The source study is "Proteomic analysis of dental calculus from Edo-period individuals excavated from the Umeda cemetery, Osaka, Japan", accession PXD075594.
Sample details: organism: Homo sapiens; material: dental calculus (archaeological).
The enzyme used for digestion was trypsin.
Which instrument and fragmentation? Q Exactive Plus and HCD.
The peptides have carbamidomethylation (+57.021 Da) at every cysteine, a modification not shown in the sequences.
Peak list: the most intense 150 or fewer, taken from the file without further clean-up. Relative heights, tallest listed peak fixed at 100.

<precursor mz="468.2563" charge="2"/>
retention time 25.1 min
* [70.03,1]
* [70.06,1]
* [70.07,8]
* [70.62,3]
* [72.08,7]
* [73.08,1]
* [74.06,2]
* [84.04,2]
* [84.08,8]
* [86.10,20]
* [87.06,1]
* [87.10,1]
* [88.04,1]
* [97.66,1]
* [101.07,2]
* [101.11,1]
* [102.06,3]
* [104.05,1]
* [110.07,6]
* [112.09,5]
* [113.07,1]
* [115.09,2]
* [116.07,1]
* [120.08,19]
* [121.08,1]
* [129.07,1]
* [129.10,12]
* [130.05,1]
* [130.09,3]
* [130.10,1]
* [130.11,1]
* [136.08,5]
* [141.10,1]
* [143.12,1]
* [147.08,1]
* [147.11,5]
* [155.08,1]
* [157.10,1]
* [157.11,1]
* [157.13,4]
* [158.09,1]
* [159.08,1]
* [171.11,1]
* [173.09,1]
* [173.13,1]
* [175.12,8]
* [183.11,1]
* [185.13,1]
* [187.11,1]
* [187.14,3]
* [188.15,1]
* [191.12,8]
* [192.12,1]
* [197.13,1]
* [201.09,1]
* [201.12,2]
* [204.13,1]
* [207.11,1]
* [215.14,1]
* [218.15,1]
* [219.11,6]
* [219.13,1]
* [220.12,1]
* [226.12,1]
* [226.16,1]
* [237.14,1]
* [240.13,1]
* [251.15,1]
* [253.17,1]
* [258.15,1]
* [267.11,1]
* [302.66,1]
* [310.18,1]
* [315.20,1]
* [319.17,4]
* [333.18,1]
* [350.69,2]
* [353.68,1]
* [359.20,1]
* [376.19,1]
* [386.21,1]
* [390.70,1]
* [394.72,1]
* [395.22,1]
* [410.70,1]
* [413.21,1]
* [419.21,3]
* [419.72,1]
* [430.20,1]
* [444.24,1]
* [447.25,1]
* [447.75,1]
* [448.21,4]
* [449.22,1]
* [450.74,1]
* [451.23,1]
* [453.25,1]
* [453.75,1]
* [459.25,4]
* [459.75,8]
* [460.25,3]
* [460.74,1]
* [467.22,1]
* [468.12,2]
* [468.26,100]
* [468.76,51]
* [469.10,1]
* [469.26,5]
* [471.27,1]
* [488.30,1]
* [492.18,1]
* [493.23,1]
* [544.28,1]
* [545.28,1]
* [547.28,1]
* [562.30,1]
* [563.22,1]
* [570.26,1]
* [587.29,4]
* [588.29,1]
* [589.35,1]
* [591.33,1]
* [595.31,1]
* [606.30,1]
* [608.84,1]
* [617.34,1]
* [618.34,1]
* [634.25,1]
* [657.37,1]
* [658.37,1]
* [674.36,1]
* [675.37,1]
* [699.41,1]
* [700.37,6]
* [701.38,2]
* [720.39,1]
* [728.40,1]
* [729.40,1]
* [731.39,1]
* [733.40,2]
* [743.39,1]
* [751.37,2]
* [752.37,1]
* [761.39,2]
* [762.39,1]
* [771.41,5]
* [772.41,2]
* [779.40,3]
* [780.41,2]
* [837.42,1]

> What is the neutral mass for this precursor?
Result 934.498 Da; calc: (m/z − 1.00728) × 2.

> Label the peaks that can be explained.
175.12  y1+
319.17  y3+
448.21  y4+
302.66  y5++
359.20  y6++
394.72  y7++
219.11  b2+
488.30  b4+
617.34  b5+
674.36  b6+
761.39  b7+
157.11  y1-H2O+
158.09  y1-NH3+
430.20  y4-H2O+
587.29  y5-NH3+
700.37  y6-NH3+
350.69  y6-NH3++
771.41  y7-NH3+
386.21  y7-NH3++
471.27  b4-NH3+
743.39  b7-H2O+
191.12  a2+
589.35  a5+
733.40  a7+
459.25  precursor-H2O++
459.75  precursor-NH3++
468.26  precursor++
157.13  internal AI-CO
185.13  internal AI
84.04  imm E-H2O
86.10  imm L/I
102.06  imm E
112.09  imm R-NH3
120.08  imm F
87.10  imm L/I isotope
121.08  imm F isotope
192.12  a2+ isotope
220.12  b2+ isotope
395.22  y7++ isotope
449.22  y4+ isotope
460.25  precursor-NH3++ isotope
468.76  precursor++ isotope
469.26  precursor++ 2nd isotope
588.29  y5-NH3+ isotope
618.34  b5+ isotope
701.38  y6-NH3+ isotope
762.39  b7+ isotope
772.41  y7-NH3+ isotope

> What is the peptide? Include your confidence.
FAIREGSR
Certainty: 99%

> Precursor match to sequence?
The error is -0.4 ppm, given a calculated m/z of 468.2565.

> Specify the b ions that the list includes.
b2, b4, b5, b6 and b7.

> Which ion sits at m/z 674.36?
That's b6+ at m/z 674.36, in other words the first 6 residues (FAIREG), charge 1+.